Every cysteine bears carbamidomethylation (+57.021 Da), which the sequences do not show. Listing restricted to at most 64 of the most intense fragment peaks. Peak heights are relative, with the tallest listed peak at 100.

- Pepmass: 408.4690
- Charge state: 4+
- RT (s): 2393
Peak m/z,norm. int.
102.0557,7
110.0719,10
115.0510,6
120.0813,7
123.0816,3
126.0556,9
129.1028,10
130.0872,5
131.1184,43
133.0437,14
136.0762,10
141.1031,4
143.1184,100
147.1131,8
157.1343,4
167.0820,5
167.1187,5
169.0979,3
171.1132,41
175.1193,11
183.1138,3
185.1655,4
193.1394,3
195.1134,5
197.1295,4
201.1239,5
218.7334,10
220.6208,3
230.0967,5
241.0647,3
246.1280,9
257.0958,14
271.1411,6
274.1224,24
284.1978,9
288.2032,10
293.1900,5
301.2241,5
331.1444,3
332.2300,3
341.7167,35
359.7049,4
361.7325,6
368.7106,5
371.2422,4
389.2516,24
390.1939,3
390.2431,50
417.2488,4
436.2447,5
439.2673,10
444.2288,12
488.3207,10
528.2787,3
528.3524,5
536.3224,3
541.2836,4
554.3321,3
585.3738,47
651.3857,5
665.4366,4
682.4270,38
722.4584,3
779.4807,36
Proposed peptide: LK[GG]AAHTYVSEELR 90%
Mods: a diglycine remnant of ubiquitin on K2
Elemental formula: C71H115N21O23
Calculated mass: 1629.8475 Da
Precursor mass error: -0.4 ppm
Intensity explained: 8%
Cleavages seen: 4 of 12
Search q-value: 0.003
Protein match: 1-aminocyclopropane-1-carboxylate synthase-like protein 1 (ACCS, Q96QU6)
Species: Homo sapiens
Order not fixed by the main ion series: L1-T6, Y7-E10
Annotation:
102.0557 → imm E
110.0719 → imm H
136.0762 → imm Y
175.1193 → y1
288.2032 → y2
359.7049 → b6-H2O++
368.7106 → b6++
417.2488 → y3
528.2787 → y4-H2O

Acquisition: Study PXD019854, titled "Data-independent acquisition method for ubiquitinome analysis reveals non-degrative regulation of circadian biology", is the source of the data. Sample from Homo sapiens. The peptides come from proteins digested with trypsin. Spectra were acquired by HCD fragmentation; the instrument was Q Exactive.